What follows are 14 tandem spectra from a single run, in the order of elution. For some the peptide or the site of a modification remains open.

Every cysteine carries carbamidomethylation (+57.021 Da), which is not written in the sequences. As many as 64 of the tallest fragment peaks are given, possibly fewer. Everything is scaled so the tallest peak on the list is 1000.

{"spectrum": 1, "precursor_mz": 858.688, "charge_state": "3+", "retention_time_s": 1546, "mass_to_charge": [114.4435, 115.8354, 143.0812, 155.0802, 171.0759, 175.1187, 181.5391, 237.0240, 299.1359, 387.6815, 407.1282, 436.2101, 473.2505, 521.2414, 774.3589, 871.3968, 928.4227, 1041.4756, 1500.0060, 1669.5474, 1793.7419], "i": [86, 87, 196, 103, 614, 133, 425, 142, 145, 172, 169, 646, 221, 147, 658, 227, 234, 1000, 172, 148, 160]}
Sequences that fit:
* GDNSEGEP[Oxidation]GCSGSP[Oxidation]GLP[Oxidation]GPP[Oxidation]GMP[Oxidation]GQR (35%)
Peak assignments: 175.1187 y1, 473.2505 y4, 774.3589 y7, 387.6815 y7^2, 871.3968 y8, 436.2101 y8^2, 928.4227 y9, 1041.4756 y10, 521.2414 y10^2, 143.0812 int(P[Oxidation]G-CO), 155.0802 int(GP), 171.0759 int(P[Oxidation]G), 299.1359 int(P[Oxidation]GQ)

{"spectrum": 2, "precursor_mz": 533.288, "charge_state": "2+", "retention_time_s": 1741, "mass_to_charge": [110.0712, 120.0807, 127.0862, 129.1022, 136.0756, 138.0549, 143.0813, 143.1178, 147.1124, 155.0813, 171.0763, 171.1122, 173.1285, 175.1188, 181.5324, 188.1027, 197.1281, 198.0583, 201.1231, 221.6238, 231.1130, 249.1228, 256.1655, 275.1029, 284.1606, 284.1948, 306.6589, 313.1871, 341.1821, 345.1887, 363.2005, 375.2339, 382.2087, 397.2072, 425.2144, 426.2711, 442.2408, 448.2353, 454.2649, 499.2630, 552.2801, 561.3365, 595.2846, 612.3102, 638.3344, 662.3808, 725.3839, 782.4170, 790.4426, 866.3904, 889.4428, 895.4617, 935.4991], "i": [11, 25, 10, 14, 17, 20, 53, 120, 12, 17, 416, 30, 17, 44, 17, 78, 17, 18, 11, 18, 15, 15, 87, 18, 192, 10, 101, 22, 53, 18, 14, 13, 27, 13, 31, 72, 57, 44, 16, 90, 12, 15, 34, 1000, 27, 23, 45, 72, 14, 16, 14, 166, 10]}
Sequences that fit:
* GLP[Oxidation]GLP[Oxidation]GPP[Oxidation]GR (75%)
Peak assignments: 175.1188 y1, 345.1887 y3, 442.2408 y4, 499.2630 y5, 612.3102 y6, 306.6589 y6^2, 363.2005 y7^2, 782.4170 y8, 895.4617 y9, 448.2353 y9^2, 171.1122 b2, 284.1606 b3, 341.1821 b4, 454.2649 b5, 425.2144 y4-NH3, 595.2846 y6-NH3, 143.1178 a2, 256.1655 a3, 313.1871 a4, 426.2711 a5, 127.0862 int(GP-CO), 143.0813 int(P[Oxidation]G-CO), 155.0813 int(GP), 171.0763 int(P[Oxidation]G), 397.2072 int(P[Oxidation]GLP[Oxidation])

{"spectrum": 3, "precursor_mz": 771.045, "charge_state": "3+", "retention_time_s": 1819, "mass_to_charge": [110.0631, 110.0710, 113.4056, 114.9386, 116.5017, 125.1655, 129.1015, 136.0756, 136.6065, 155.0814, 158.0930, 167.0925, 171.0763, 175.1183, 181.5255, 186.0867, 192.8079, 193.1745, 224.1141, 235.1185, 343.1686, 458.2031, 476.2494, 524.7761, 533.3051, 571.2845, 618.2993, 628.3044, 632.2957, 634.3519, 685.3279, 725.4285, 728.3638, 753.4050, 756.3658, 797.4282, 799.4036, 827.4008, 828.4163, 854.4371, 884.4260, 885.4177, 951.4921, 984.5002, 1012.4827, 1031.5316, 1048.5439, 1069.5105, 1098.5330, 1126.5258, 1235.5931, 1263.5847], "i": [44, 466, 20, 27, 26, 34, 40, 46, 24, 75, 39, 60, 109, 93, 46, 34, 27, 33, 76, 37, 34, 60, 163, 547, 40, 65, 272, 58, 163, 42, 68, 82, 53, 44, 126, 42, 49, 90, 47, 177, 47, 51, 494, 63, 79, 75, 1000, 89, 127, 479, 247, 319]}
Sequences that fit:
* RGS[Formyl]ELGGAAGQGGHPPGYTSLASR (40%)
* [Formyl]-RGSELGGAAGQGGHPPGYTSLASR (40%)
The fragments leave the site open.
Peak assignments, taking the likeliest candidate: 175.1183 y1, 533.3051 y5, 634.3519 y6, 854.4371 y8, 951.4921 y9, 476.2494 y9^2, 1048.5439 y10, 524.7761 y10^2, 458.2031 b4, 571.2845 b5, 628.3044 b6, 685.3279 b7, 343.1686 b7^2, 756.3658 b8, 827.4008 b9, 884.4260 b10, 1012.4827 b11, 1069.5105 b12, 1126.5258 b13, 1263.5847 b14, 632.2957 b14^2, 158.0930 y1-NH3, 799.4036 a9, 1098.5330 a13, 1235.5931 a14, 155.0814 int(PG), 186.0867 int(GQ), 235.1185 int(HP), 110.0710 Imm-H, 136.0756 Imm-Y

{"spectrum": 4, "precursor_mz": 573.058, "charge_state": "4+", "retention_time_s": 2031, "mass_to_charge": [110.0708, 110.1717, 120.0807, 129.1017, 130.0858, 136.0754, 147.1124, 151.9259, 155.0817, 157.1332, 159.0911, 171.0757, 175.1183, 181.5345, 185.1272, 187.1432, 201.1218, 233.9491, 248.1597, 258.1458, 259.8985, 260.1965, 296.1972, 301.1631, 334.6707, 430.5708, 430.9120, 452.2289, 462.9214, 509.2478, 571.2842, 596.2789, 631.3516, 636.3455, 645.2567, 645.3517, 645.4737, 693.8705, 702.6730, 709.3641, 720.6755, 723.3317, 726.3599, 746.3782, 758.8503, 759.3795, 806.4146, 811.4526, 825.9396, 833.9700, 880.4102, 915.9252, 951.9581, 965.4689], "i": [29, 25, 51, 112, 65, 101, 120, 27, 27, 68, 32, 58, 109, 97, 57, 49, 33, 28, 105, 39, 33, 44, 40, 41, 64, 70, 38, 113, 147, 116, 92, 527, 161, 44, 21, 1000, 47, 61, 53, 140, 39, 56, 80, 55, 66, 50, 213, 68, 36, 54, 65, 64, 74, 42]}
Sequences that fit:
* [Formyl]-RKEEPPSLRPAPPPISGGGYR (70%)
Peak assignments: 175.1183 y1, 452.2289 y4, 509.2478 y5, 596.2789 y6, 709.3641 y7, 806.4146 y8, 811.4526 y16^2, 571.2842 b4, 334.6707 b5^2, 645.3517 b11^2, 430.5708 b11^3, 462.9214 b12^3, 636.3455 b11-H2O^2, 201.1218 int(SL), 258.1458 int(KE), 136.0754 Imm-Y

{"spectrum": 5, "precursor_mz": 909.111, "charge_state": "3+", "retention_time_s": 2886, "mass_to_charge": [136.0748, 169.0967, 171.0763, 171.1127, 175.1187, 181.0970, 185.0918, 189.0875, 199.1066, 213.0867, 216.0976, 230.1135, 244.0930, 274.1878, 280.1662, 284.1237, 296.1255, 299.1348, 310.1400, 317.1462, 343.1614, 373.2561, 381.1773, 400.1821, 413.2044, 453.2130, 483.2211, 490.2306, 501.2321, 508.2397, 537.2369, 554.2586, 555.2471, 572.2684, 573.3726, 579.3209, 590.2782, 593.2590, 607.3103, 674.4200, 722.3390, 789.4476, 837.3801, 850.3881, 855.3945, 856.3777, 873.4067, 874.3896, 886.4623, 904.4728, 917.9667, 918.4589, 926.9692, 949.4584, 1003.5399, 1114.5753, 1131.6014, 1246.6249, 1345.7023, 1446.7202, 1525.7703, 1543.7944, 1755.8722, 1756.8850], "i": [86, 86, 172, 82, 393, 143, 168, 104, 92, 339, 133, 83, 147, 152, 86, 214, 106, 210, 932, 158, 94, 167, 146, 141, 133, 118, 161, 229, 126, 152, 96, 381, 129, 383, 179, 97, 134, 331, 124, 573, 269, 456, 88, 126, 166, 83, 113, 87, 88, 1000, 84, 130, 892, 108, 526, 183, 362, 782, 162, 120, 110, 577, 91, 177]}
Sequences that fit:
* TSQTTAPDAPPDPTVDQVDDTSIVVR (99%)
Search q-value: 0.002 | Taxon: Mus musculus | Residues the ladder does not order: T1-S2, T4-A6, P7-A9, P11-D12, P13-T14, S22-I23
Peak assignments: 175.1187 y1, 274.1878 y2, 373.2561 y3, 573.3726 y5, 674.4200 y6, 789.4476 y7, 904.4728 y8, 1003.5399 y9, 1131.6014 y10, 1246.6249 y11, 1345.7023 y12, 1543.7944 y14, 1755.8722 y16, 926.9692 y17^2, 189.0875 b2, 317.1462 b3, 590.2782 b6, 886.4623 y8-H2O, 1114.5753 y10-NH3, 917.9667 y17-H2O^2, 918.4589 y17-NH3^2, 171.0763 b2-H2O, 299.1348 b3-H2O, 400.1821 b4-H2O, 501.2321 b5-H2O, 572.2684 b6-H2O, 856.3777 b9-NH3, 169.0967 int(AP), 171.1127 int(PT-CO), 181.0970 int(PT-H2O), 185.0918 int(PD-CO), 199.1066 int(PT), 213.0867 int(PD), 216.0976 int(SQ), 230.1135 int(QT), 244.0930 int(DQ), 284.1237 int(APD), 310.1400 int(PPD), 343.1614 int(VDQ), 381.1773 int(PDAP), 413.2044 int(DPTV), 508.2397 int(PPDPT), 593.2590 int(PDAPPD), 607.3103 int(PPDPTV), 1756.8850 y16+i

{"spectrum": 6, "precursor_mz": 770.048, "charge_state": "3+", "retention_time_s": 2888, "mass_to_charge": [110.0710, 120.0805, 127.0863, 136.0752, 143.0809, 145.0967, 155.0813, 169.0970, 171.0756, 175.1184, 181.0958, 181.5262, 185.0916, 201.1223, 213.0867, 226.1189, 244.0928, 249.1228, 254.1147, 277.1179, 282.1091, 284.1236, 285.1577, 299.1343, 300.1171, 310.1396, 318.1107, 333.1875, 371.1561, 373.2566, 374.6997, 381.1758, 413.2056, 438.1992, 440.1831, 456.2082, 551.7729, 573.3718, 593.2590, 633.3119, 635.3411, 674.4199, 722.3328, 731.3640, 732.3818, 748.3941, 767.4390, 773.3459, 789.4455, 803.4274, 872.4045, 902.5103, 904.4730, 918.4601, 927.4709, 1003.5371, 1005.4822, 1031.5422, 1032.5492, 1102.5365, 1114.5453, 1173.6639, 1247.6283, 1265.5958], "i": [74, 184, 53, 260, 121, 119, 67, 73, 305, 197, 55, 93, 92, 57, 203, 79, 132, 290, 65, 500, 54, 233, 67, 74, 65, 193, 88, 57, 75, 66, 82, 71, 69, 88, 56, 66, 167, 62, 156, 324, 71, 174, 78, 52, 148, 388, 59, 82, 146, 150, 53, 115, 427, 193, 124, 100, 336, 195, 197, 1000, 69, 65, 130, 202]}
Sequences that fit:
* TAPDAPPDPTVDQVDDTSIVVR (90%)
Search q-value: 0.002 | Taxon: Mus musculus | Residues the ladder does not order: T1-A5, P6-Q13, S18-I19
Peak assignments: 175.1184 y1, 373.2566 y3, 573.3718 y5, 674.4199 y6, 789.4455 y7, 904.4730 y8, 1003.5371 y9, 456.2082 b5, 918.4601 y17-NH3^2, 155.0813 b2-H2O, 438.1992 b5-H2O, 145.0967 a2

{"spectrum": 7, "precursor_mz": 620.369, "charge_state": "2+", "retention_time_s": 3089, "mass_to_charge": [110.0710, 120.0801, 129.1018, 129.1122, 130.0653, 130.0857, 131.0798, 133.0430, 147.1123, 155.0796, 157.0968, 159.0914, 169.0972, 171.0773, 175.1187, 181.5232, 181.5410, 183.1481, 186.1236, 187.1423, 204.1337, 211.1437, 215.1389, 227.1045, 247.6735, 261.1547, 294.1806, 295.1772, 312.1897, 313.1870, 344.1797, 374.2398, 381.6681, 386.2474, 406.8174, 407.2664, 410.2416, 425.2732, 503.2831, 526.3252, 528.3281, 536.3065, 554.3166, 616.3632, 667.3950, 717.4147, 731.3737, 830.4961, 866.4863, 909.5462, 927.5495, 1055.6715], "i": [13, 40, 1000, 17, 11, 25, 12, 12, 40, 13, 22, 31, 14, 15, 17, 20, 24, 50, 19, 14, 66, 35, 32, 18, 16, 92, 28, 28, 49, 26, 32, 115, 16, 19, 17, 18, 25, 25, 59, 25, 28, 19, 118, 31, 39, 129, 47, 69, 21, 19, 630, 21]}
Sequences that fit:
* [Formyl]-GVKPITLELGGK (90%)
Taxon: Mus musculus | Residues the ladder does not order: G1-V2
Peak assignments: 147.1123 y1, 204.1337 y2, 261.1547 y3, 374.2398 y4, 503.2831 y5, 616.3632 y6, 717.4147 y7, 830.4961 y8, 927.5495 y9, 528.3281 y10^2, 313.1870 b3, 410.2416 b4, 866.4863 b8, 129.1018 y1-H2O, 130.0857 y1-NH3, 186.1236 y2-H2O, 909.5462 y9-H2O, 295.1772 b3-H2O, 157.0968 a2, 183.1481 int(PI-CO), 187.1423 int(IT-CO), 211.1437 int(PI), 215.1389 int(IT), 294.1806 int(PIT-H2O), 312.1897 int(PIT), 344.1797 int(TLE), 425.2732 int(PITL), 554.3166 int(PITLE)

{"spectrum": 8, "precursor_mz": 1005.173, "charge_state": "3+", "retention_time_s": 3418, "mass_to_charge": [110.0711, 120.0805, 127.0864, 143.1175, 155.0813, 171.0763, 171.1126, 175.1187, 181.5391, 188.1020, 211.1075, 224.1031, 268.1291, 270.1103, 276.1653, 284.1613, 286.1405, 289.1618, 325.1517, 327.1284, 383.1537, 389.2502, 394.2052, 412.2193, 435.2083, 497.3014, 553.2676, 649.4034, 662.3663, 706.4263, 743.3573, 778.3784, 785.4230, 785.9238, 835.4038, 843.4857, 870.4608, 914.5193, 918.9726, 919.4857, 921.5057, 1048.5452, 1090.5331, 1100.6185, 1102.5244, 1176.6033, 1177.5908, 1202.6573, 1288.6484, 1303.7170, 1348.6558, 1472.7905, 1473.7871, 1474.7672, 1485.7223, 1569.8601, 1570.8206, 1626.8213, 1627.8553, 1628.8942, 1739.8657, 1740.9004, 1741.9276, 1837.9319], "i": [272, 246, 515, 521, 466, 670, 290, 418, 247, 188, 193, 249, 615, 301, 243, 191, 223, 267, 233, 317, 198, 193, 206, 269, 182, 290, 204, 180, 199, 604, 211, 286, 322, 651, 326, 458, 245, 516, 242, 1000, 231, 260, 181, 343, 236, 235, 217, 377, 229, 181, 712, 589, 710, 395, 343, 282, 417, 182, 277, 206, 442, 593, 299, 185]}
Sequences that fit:
* GLDGPP[Oxidation]GPDGLQGPP[Oxidation]GPP[Oxidation]GTTSVAHGFLITR (65%)
Peak assignments: 175.1187 y1, 276.1653 y2, 389.2502 y3, 649.4034 y5, 706.4263 y6, 843.4857 y7, 914.5193 y8, 1100.6185 y10, 1472.7905 y14, 1569.8601 y15, 785.4230 y15^2, 870.4608 y17^2, 918.9726 y18^2, 171.1126 b2, 286.1405 b3, 553.2676 b6, 268.1291 b3-H2O, 325.1517 b4-H2O, 1102.5244 b12-H2O, 143.1175 a2, 270.1103 int(DGP), 327.1284 int(GPDG), 383.1537 int(DGPP[Oxidation]), 110.0711 Imm-H, 120.0805 Imm-F, 1473.7871 y14+i

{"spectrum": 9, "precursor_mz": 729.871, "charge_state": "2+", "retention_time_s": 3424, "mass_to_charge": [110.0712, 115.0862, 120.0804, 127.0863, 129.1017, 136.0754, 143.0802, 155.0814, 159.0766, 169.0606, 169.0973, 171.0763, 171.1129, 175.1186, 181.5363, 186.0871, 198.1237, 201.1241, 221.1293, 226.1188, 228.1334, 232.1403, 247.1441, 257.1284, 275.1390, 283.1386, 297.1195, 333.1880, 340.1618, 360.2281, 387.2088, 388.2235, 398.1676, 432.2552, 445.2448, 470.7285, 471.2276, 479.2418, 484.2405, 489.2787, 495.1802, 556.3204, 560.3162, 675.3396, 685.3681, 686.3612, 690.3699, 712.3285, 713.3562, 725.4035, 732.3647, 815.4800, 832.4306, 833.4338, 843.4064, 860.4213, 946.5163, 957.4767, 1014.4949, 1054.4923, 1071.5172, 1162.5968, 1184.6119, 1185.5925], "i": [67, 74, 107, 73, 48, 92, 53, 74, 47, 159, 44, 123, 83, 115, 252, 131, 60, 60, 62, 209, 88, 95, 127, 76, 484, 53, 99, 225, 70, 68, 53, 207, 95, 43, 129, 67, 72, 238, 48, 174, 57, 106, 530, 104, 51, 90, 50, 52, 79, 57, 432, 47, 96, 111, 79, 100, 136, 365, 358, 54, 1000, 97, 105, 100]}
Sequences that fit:
* [Formyl]-FVIGGPQGDAGVTGR (85%)
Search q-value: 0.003 | Taxon: Mus musculus | Residues the ladder does not order: F1-V2
Peak assignments: 175.1186 y1, 232.1403 y2, 333.1880 y3, 432.2552 y4, 489.2787 y5, 560.3162 y6, 675.3396 y7, 732.3647 y8, 860.4213 y9, 957.4767 y10, 479.2418 y10^2, 1014.4949 y11, 1071.5172 y12, 1184.6119 y13, 275.1390 b2, 388.2235 b3, 445.2448 b4, 470.7285 y10-NH3^2, 1054.4923 y12-NH3, 257.1284 b2-H2O, 247.1441 a2, 360.2281 a3, 127.0863 int(GP-CO), 155.0814 int(GP), 159.0766 int(TG), 171.1129 int(IG), 186.0871 int(QG), 198.1237 int(PQ-CO), 201.1241 int(VT), 226.1188 int(PQ), 228.1334 int(IGG), 283.1386 int(GPQ), 340.1618 int(GGPQ), 398.1676 int(PQGD), 120.0804 Imm-F, 471.2276 y10-NH3^2+i

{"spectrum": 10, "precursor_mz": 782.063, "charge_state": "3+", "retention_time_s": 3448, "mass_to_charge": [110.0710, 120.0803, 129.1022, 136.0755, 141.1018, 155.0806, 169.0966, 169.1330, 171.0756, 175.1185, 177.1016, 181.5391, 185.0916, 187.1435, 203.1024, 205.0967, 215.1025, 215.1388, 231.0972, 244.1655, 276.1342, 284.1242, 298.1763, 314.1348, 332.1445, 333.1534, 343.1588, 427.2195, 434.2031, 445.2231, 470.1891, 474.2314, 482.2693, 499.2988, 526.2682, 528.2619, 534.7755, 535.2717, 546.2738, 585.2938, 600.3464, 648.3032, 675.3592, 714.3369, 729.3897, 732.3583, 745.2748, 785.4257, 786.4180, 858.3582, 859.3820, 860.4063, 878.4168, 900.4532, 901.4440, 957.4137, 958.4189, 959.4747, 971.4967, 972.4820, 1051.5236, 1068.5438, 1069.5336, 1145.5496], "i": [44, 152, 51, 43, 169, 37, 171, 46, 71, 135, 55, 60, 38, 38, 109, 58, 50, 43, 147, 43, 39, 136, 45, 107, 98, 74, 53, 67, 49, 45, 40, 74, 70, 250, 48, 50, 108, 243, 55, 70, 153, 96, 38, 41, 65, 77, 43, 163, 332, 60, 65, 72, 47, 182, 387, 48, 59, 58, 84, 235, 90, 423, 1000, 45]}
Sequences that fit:
* TETITGFQVDAIPAN[Deamidated]GQTPVQR (60%)
* TETITGFQVDAIPANGQ[Deamidated]TPVQR (40%)
The fragments leave the site open.
Taxon: Mus musculus
Peak assignments, taking the likeliest candidate: 175.1185 y1, 499.2988 y4, 600.3464 y5, 785.4257 y7, 900.4532 y8, 971.4967 y9, 1068.5438 y10, 534.7755 y10^2, 231.0972 b2, 332.1445 b3, 546.2738 b5, 878.4168 b8, 482.2693 y4-NH3, 1051.5236 y10-NH3, 314.1348 b3-H2O, 427.2195 b4-H2O, 528.2619 b5-H2O, 732.3583 b7-H2O, 860.4063 b8-H2O, 959.4747 b9-H2O, 1145.5496 b11-H2O, 203.1024 a2, 141.1018 int(PA-CO), 169.0966 int(PA), 177.1016 int(GF-CO), 187.1435 int(TI-CO), 205.0967 int(GF), 215.1025 int(VD), 215.1388 int(TI), 276.1342 int(FQ), 284.1242 int(PAN[Deamidated]), 298.1763 int(TPV), 333.1534 int(GFQ), 343.1588 int(QVD), 434.2031 int(TGFQ), 120.0803 Imm-F

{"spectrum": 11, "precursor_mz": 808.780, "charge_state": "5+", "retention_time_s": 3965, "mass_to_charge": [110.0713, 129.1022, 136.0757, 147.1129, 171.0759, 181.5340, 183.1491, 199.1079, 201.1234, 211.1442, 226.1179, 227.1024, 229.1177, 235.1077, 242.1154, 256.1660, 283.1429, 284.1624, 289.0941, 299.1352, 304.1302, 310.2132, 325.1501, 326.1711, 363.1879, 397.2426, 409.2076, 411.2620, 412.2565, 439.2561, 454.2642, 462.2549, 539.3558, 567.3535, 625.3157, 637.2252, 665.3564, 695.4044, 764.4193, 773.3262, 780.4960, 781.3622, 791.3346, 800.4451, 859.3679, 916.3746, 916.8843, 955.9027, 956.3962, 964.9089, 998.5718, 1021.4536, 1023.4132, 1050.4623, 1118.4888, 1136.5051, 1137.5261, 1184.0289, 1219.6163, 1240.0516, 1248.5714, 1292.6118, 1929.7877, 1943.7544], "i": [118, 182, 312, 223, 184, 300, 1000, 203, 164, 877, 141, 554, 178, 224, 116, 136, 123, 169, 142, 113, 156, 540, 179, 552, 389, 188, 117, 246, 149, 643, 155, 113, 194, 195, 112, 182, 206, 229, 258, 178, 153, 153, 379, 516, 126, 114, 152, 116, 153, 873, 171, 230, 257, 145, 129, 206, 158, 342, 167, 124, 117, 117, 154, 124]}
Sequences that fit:
* YASICQQN[Deamidated]GLVPIVEPEVLPDGDHDLEHCQYVSEK (80%)
* YASICQ[Deamidated]QNGLVPIVEPEVLPDGDHDLEHCQYVSEK (5%)
Taxon: Mus musculus
Peak assignments, taking the likeliest candidate: 147.1129 y1, 363.1879 y3, 462.2549 y4, 625.3157 y5, 1050.4623 y8, 1292.6118 y10, 916.3746 y15^2, 964.9089 y16^2, 1021.4536 y17^2, 1184.0289 y20^2, 1248.5714 y21^2, 235.1077 b2, 1023.4132 b9, 1136.5051 b10, 129.1022 y1-H2O, 955.9027 y16-H2O^2, 956.3962 y16-NH3^2, 1240.0516 y21-NH3^2, 304.1302 b3-H2O, 1118.4888 b10-H2O, 310.2132 int(LVP), 326.1711 int(VEP), 439.2561 int(PIVE), 637.2252 int(PDGDHD), 110.0713 Imm-H, 136.0757 Imm-Y, 916.8843 y15^2+i

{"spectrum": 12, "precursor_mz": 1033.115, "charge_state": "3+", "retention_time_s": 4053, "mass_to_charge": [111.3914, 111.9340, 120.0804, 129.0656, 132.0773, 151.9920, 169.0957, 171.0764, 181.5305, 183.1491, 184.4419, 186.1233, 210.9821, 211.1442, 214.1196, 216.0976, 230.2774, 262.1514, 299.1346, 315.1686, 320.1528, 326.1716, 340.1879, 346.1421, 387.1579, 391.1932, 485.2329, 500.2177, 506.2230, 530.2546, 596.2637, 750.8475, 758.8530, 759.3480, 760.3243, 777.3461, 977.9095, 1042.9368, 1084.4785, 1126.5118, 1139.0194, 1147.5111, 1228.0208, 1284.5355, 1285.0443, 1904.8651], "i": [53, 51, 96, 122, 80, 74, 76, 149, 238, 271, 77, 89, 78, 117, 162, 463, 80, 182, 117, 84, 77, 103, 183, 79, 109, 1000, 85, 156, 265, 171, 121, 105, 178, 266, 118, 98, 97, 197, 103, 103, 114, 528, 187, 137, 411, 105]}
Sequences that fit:
* TNTNVNCPIECFMPLDVQ[Deamidated]ADRDDSRE (85%)
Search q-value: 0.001 | Taxon: Mus musculus | Residues the ladder does not order: T1-N2, T3-V5, N6-C7, P8-E10, C11-M13, P14-D16, V17-D20, R21-D22, S24-E26
Peak assignments: 391.1932 y3, 506.2230 y4, 777.3461 y6, 596.2637 y10^2, 758.8530 y13^2, 977.9095 y16^2, 1147.5111 y19^2, 1284.5355 y21^2, 216.0976 b2, 530.2546 b5, 759.3480 y6-H2O, 760.3243 y6-NH3, 299.1346 b3-H2O, 183.1491 int(PI-CO), 186.1233 int(NV-CO), 211.1442 int(PI), 214.1196 int(NV), 326.1716 int(PLD), 340.1879 int(PIE), 500.2177 int(CPIE), 120.0804 Imm-F, 1285.0443 y21^2+i

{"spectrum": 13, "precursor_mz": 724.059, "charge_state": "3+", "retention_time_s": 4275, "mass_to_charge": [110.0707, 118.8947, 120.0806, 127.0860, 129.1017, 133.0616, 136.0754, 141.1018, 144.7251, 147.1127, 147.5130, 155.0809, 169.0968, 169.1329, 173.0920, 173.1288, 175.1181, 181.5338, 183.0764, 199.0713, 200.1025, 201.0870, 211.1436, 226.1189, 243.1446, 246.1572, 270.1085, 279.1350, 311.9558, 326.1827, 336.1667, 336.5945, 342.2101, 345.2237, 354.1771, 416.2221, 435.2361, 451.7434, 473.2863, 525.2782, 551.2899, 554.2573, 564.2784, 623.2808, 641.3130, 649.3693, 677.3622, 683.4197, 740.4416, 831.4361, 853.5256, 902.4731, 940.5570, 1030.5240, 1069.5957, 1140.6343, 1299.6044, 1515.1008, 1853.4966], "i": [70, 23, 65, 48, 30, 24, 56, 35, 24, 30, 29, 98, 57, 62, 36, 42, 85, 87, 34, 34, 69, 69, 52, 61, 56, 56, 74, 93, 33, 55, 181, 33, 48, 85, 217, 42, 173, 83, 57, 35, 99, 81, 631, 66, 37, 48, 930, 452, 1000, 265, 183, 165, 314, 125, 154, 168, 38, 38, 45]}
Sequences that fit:
* [Formyl]-GIHVEIPGAQAESLGPLQVAR (90%)
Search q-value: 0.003 | Residues the ladder does not order: G1-H3, P7-G8, P16-L17
Peak assignments: 175.1181 y1, 246.1572 y2, 345.2237 y3, 473.2863 y4, 683.4197 y6, 342.2101 y6^2, 740.4416 y7, 853.5256 y8, 940.5570 y9, 1069.5957 y10, 1140.6343 y11, 336.1667 b3, 435.2361 b4, 564.2784 b5, 677.3622 b6, 831.4361 b8, 416.2221 b8^2, 902.4731 b9, 451.7434 b9^2, 1030.5240 b10, 551.2899 b11^2, 649.3693 a6, 127.0860 int(PG-CO), 155.0809 int(PG), 173.0920 int(AE-CO), 183.0764 int(AE-H2O), 200.1025 int(AQ), 201.0870 int(AE), 211.1436 int(IP), 226.1189 int(PGA), 354.1771 int(PGAQ), 554.2573 int(PGAQAE), 110.0707 Imm-H

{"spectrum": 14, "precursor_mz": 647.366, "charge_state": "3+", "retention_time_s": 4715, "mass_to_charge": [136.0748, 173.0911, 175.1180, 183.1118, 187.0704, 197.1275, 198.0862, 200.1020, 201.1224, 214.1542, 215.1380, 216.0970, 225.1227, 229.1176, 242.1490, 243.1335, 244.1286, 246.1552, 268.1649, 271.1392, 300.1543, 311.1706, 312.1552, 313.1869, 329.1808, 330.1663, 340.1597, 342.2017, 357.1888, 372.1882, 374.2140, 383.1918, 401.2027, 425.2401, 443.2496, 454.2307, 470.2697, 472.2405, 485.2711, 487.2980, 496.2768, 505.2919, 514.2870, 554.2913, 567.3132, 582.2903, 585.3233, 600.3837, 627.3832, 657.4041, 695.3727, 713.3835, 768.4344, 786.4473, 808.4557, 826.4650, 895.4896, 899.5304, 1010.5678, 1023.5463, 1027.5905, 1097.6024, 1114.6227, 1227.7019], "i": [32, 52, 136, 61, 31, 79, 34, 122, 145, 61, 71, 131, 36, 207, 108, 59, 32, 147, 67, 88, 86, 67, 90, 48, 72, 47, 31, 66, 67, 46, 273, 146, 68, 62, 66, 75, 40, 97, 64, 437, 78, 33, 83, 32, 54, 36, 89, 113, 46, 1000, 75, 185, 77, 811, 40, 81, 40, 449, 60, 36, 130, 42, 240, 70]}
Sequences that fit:
* LN[Deamidated]LTAAQLSQLEGLLQAR (98%)
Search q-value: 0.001 | Taxon: Mus musculus | Residues the ladder does not order: L1-N2
Peak assignments: 175.1180 y1, 246.1552 y2, 374.2140 y3, 487.2980 y4, 600.3837 y5, 657.4041 y6, 786.4473 y7, 899.5304 y8, 1027.5905 y9, 1114.6227 y10, 1227.7019 y11, 229.1176 b2, 342.2017 b3, 443.2496 b4, 514.2870 b5, 585.3233 b6, 713.3835 b7, 826.4650 b8, 357.1888 y3-NH3, 470.2697 y4-NH3, 768.4344 y7-H2O, 1010.5678 y9-NH3, 505.2919 y9-H2O^2, 1097.6024 y10-NH3, 425.2401 b4-H2O, 496.2768 b5-H2O, 567.3132 b6-H2O, 695.3727 b7-H2O, 808.4557 b8-H2O, 895.4896 b9-H2O, 1023.5463 b10-H2O, 201.1224 a2, 173.0911 int(TA), 187.0704 int(EG), 197.1275 int(LT-H2O), 198.0862 int(SQ-H2O), 200.1020 int(AQ), 214.1542 int(QL-CO), 215.1380 int(LT), 216.0970 int(SQ), 225.1227 int(LE-H2O), 242.1490 int(QL), 243.1335 int(LE), 244.1286 int(TAA), 271.1392 int(AAQ), 300.1543 int(LEG), 311.1706 int(QLS-H2O), 312.1552 int(N[Deamidated]LT-H2O), 313.1869 int(AQL), 329.1808 int(QLS), 330.1663 int(N[Deamidated]LT), 372.1882 int(TAAQ), 401.2027 int(N[Deamidated]LTA)

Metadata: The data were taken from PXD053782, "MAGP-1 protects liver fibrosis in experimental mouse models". Species of origin: Mus musculus. enzyme=trypsin. Instrument: LTQ Orbitrap Elite, HCD.